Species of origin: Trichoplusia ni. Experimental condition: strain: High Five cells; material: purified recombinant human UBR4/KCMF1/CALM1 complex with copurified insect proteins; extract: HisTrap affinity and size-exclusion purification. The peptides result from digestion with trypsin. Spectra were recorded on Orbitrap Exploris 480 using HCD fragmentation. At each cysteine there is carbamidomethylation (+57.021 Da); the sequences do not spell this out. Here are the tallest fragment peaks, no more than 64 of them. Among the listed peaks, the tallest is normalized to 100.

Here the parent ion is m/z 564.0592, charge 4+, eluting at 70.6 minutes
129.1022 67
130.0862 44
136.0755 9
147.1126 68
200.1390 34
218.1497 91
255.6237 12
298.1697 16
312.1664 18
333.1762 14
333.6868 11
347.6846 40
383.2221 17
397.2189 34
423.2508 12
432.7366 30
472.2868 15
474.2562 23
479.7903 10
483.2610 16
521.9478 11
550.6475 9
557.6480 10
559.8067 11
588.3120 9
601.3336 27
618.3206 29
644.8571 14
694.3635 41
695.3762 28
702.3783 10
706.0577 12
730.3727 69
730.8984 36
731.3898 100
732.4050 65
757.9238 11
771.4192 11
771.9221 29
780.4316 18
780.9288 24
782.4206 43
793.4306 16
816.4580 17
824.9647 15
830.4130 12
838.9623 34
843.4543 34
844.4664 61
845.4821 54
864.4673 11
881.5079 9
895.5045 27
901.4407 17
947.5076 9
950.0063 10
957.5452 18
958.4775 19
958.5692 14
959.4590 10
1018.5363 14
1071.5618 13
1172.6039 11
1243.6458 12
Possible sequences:
#1 HDRTLAVATLQSRNILMDAK [99%]
Calculated monoisotopic mass: 2252.2059 Da; Matched intensity: 54%; Protein: Rho guanine nucleotide exchange factor 7 isoform X2 (LOC113501504, A0A7E5WCM9); Protein's organism: Trichoplusia ni; Residues whose order the peaks leave open: D2-T4, Q11-N14
Peaks accounted for: 129.1022 (y1-H2O); 130.0862 (y1-NH3); 147.1126 (y1); 200.1390 (y2-H2O); 218.1497 (y2); 255.6237 (b4 2+); 312.1664 (b5 2+); 333.1762 (y3); 347.6846 (b6 2+); 397.2189 (b7 2+); 432.7366 (b8 2+); 474.2562 (b9-H2O 2+); 483.2610 (b9 2+); 521.9478 (b14 3+); 559.8067 (precursor-NH3 4+); 588.3120 (y10 2+); 644.8571 (y11 2+); 694.3635 (b6); 695.3762 (y12 2+); 706.0577 (y19 3+); 730.8984 (y13 2+); 771.4192 (y14-H2O 2+); 771.9221 (y14-NH3 2+); 780.4316 (y14 2+); 780.9288 (y14 2+ M+1); 782.4206 (b14 2+); 793.4306 (b7); 838.9623 (b15 2+); 864.4673 (b8); 895.5045 (b16 2+); 947.5076 (b9-H2O); 1018.5363 (b18 2+)